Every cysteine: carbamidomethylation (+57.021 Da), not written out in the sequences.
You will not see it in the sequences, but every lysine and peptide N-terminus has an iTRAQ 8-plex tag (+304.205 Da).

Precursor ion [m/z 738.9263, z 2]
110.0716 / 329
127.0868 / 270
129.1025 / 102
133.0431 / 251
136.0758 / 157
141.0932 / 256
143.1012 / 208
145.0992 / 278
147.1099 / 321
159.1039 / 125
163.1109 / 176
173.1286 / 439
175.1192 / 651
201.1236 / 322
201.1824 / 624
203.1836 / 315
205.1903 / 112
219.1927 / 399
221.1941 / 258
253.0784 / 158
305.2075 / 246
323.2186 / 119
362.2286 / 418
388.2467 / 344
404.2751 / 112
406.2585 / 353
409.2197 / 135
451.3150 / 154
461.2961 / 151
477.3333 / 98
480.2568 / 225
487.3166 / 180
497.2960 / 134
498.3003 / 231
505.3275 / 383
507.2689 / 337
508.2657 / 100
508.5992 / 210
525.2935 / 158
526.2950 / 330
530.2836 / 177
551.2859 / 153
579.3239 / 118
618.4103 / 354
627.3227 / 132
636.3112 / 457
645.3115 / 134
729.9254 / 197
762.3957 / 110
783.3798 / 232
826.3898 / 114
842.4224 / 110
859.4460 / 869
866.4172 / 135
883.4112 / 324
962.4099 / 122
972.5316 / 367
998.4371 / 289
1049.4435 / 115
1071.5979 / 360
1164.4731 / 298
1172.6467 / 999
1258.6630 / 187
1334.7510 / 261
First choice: TVLPMNTQIR (99%)
Modifications: only the fixed ones
Elemental formula: C57[13C]7H113N18[15N]O18S
Calculated mass: 1475.8437 Da
Backbone bonds with an ion: 5 of 9
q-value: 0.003
Neutral mass: 1475.838 Da
Order not fixed by the main ion series: M5-I9
Interpreted peaks:
- 175.1192: y1
- 762.3957: y6
- 859.4460: y7
- 972.5316: y8
- 1071.5979: y9
- 406.2585: b1
- 505.3275: b2
- 618.4103: b3
- 842.4224: y7-NH3
- 487.3166: b2-H2O
- 1172.6467: b8-NH3
- 477.3333: a2
- 729.9254: parent-H2O++

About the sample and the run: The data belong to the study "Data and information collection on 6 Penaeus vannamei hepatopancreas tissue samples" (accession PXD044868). The sample material stems from Penaeus vannamei. Conditions of this sample: material: hepatopancreas; treatment: white spot syndrome virus infection; time: 12 h post infection. Peptides were produced with trypsin as the protease. Instrument = Q Exactive HF.